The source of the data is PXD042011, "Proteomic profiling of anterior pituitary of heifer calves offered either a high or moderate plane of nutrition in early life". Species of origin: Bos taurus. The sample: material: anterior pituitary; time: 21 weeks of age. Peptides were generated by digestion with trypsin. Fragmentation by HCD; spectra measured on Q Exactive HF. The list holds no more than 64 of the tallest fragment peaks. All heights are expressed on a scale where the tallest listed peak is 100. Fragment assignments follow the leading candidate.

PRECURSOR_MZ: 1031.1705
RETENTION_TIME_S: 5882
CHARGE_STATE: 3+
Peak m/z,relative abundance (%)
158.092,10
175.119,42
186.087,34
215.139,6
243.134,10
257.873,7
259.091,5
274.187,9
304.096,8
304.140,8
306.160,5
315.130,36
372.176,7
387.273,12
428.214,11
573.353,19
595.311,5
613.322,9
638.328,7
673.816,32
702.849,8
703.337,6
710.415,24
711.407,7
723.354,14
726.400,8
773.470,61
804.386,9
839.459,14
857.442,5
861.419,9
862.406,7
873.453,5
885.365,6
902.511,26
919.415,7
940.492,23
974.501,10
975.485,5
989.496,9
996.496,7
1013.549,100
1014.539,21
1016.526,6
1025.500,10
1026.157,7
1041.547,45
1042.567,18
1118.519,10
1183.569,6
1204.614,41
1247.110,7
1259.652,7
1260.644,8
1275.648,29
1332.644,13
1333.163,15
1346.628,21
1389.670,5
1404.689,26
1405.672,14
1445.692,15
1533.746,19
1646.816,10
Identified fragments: [(175.119, "y1 +R"), (274.187, "y2 +V"), (387.273, "y3 +L"), (573.353, "y4 +W"), (710.415, "y5 +H"), (839.459, "y6 +E"), (940.492, "y7 +T"), (1041.547, "y8 +T"), (1204.614, "y9 +Y"), (1275.648, "y10 +A"), (638.328, "y10²⁺"), (1404.689, "y11 +E"), (702.849, "y11²⁺"), (1533.746, "y12 +E"), (1646.816, "y13 +L"), (873.453, "y14²⁺ +V"), (1247.110, "y20²⁺"), (1332.644, "y22²⁺ +GN"), (186.087, "b2 +NA"), (315.130, "b3 +E"), (428.214, "b4 +I"), (1118.519, "b10"), (1346.628, "b12 +LD"), (673.816, "b12²⁺"), (1445.692, "b13 +V"), (723.354, "b13²⁺"), (158.092, "a2"), (1025.500, "precursor-NH3³⁺"), (215.139, "EI-CO internal"), (243.134, "EI internal"), (259.091, "EE internal"), (372.176, "LEE internal")]
Candidate sequences:
1) NAEIGNKDFELDVLEEAYTTEHWLVR 0.99
Calculated monoisotopic mass: 3090.4934 Da; Explained intensity: 57%; Bonds covered: 19 of 25; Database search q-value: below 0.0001; Species: Bos taurus; Order not shown by the fragments: N1-A2, G5-N6, K7-E10, L11-D12